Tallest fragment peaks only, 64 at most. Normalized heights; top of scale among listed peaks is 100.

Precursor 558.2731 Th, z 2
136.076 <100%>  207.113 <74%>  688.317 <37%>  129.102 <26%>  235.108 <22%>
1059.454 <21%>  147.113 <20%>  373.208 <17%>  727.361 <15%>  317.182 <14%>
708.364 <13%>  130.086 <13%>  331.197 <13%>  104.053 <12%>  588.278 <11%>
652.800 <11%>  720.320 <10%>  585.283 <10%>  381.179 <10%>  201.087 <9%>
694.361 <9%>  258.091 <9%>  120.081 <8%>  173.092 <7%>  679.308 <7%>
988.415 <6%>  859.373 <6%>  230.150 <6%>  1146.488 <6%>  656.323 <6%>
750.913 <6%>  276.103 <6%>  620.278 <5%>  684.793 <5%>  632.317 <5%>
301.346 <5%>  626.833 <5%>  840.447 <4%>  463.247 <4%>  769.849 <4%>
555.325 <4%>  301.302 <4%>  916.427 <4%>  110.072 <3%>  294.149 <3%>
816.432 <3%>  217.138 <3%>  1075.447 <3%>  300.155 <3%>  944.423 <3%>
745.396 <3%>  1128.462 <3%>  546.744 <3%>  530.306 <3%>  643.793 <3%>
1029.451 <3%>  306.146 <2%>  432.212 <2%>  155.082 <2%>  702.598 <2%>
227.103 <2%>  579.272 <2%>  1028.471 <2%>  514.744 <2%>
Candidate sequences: {"GSMIAAPDPEK": "secure"}
PTMs: none
Precursor error: -1.1 ppm
Share of listed intensity explained: 21%
Bond coverage: 6 of 10
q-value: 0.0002
Species: Mus musculus
Measured neutral mass: 1114.532 Da
Order not fixed by the main ion series: G1-M3, P7-D8, P9-E10
Matched peaks:
M immonium	104.05
y1-H2O	129.10
y1-NH3	130.09
y1	147.11
b3-H2O	258.09
b3	276.10
y3	373.21
y5	585.28
y6	656.32
y7	727.36
y8	840.45

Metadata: Sample: Mus musculus. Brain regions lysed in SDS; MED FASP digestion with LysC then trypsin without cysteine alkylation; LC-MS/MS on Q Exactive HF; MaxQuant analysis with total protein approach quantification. Sample conditions: strain: C57BL/10J; extract: SDS lysate, MED FASP LysC and trypsin digest. Proteolytic enzyme: trypsin. Tandem mass spectra were obtained on Q Exactive HF by means of HCD fragmentation.